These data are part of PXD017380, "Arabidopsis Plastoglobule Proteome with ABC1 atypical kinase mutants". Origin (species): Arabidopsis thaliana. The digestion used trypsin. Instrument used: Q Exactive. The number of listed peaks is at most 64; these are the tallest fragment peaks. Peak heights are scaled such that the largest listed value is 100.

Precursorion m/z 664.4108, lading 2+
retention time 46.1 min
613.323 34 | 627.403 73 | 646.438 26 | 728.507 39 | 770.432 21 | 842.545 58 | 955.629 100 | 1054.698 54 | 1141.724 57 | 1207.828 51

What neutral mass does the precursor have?
1326.807 Da = 2 × (m/z − 1.00728).

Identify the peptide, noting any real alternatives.
WSVLNTILLLR - high

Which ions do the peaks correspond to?
y6 (728.51) | y7 +N (842.55) | y8 +L (955.63) | y9 +V (1054.70) | y10 +S (1141.72)

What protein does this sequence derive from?
A_TM021B04.11 protein (A_TM021B04.11, O04645), residues 341 to 351 (shared; other genes: 4).

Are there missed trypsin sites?
No missed cleavages.

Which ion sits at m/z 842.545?
Ion y7 is the peak at m/z 842.545: the last 7 residues (NTILLLR), charge 1+.